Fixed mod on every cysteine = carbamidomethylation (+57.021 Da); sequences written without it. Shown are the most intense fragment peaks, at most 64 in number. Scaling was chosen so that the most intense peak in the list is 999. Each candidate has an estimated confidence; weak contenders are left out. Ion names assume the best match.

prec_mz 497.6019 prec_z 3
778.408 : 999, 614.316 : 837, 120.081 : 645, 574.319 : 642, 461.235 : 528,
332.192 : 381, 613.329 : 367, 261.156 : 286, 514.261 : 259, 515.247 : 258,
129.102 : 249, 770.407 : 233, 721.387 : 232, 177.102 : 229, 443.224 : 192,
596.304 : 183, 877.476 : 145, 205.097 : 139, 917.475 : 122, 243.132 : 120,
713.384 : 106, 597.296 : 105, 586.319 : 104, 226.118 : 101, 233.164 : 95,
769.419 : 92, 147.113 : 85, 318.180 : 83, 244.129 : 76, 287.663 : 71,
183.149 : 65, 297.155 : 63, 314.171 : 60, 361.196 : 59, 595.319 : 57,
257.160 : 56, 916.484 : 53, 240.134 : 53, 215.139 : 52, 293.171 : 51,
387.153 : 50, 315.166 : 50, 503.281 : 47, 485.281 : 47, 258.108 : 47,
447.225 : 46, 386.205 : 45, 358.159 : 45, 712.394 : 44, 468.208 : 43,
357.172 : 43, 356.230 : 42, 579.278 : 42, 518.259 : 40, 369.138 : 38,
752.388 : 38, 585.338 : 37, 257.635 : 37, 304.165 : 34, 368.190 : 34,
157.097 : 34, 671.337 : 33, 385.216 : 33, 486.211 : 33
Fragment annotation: 147.113 = y1, 261.156 = y2, 332.192 = y3, 461.235 = y4, 574.319 = y5, 287.663 = y5^2+, 721.387 = y6, 361.196 = y6^2+, 778.408 = y7, 877.476 = y8, 257.160 = b2, 385.216 = b3, 514.261 = b4, 257.635 = b4^2+, 613.329 = b5, 712.394 = b6, 769.419 = b7, 916.484 = b8, 129.102 = y1-H2O, 244.129 = y2-NH3, 315.166 = y3-NH3, 443.224 = y4-H2O, 240.134 = b2-NH3, 120.081 = b2-H2O^2+, 368.190 = b3-NH3, 595.319 = b5-H2O, 596.304 = b5-NH3, 752.388 = b7-NH3, 585.338 = a5, 157.097 = int(VG), 177.102 = int(GF-CO), 205.097 = int(GF), 215.139 = int(LE-CO), 243.132 = int(LE), 258.108 = int(QE), 304.165 = int(VGF), 314.171 = int(LEA), 318.180 = int(GFL), 447.225 = int(GFLE)
Proposed peptide: KQQEVVGFLEANK picked at isotope +1 - favoured; or KQQ(+0.98)EVVGFLEANK - outside chance
From protein: SH3 domain-binding glutamic acid-rich protein (SH3BGR, P55822)
Position in protein: 82-94
Protein's organism: Homo sapiens
Neutral mass: 1489.784 Da (M+1 peak)

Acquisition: Organism: Homo sapiens. The protease used was trypsin. Precursor fragmentation: HCD.